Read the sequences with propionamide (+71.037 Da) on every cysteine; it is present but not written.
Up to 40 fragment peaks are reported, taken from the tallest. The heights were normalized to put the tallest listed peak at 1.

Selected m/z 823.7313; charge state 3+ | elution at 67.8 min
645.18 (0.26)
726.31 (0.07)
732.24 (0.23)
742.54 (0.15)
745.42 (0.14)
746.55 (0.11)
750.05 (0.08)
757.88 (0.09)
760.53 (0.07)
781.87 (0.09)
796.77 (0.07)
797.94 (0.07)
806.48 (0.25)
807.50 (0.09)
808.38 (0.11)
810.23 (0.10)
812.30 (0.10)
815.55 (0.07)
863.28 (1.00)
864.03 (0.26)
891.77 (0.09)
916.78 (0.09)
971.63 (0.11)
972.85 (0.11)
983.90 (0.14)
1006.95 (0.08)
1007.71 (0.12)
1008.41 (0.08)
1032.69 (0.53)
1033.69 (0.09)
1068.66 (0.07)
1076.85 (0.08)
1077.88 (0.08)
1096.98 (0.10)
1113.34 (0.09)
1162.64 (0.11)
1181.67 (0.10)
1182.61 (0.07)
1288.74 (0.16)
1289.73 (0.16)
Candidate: MVADASGIYVCPGYYNSSIFLK [probable]
PTMs: only the fixed ones
Precursor mass error: -1.4 ppm
Bonds covered: 5 of 21
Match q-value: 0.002
Observed mass: 2468.172 Da
Interpreted peaks: y_8 971.63, y_11 +PGY 1288.74, y_11(2+) 645.18, y_12(2+) +C 732.24, y_13(2+) +V 781.87, y_14(2+) +Y 863.28, b_8 745.42, b_10 +YV 1007.71, b_11 +C 1181.67, b_14(2+) +PGY 750.05, b_11 isotope 1182.61

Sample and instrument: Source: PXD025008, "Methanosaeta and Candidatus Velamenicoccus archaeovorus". Conditions of this sample: run type: fraction series; organism: Methanosaeta and Candidatus Velamenicoccus archaeovorus (enrichment culture); material: cells; medium: methanogenic medium with limonene as carbon source; extract: 10 000 S pellet (10kS cells); fraction: gel slice 02. The sample was digested using trypsin. Instrument = LTQ Orbitrap Velos; fragmentation = CID. Fragment masses are of low resolution, good to about 0.5 m/z.